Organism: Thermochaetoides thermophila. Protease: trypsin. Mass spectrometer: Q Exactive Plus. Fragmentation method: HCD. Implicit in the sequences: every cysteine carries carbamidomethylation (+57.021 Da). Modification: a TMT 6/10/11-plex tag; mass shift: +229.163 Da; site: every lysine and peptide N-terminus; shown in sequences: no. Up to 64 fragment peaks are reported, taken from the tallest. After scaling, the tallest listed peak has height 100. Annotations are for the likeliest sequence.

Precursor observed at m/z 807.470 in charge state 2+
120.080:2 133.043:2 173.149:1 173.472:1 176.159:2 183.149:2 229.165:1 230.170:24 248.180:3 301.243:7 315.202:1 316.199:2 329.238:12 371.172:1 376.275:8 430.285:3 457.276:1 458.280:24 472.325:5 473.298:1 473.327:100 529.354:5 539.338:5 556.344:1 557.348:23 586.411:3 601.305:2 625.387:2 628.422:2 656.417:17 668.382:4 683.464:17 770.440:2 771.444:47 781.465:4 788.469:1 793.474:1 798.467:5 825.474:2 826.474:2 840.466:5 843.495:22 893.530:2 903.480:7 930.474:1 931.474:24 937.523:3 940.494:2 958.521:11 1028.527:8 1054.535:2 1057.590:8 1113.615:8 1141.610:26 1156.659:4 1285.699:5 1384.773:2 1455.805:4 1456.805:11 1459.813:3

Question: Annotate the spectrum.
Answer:
376.275: y1
473.327: y2
586.411: y3
683.464: y4
843.495: y5
958.521: y6
1057.590: y7
1156.659: y8
1285.699: y9
329.238: b1
458.280: b2
557.348: b3
656.417: b4
771.444: b5
931.474: b6
1028.527: b7
1141.610: b8
826.474: y5-NH3
539.338: b3-H2O
301.243: a1
430.285: a2
529.354: a3
628.422: a4
903.480: a6
1113.615: a8
798.467: parent-H2O^2
371.172: internal CPI
133.043: imm C(cam)
230.170: cleaved tag

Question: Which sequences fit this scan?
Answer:
1. VEVVDCPIPK [99%]

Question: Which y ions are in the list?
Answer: y1, y2, y3, y4, y5, y6, y7, y8 and y9.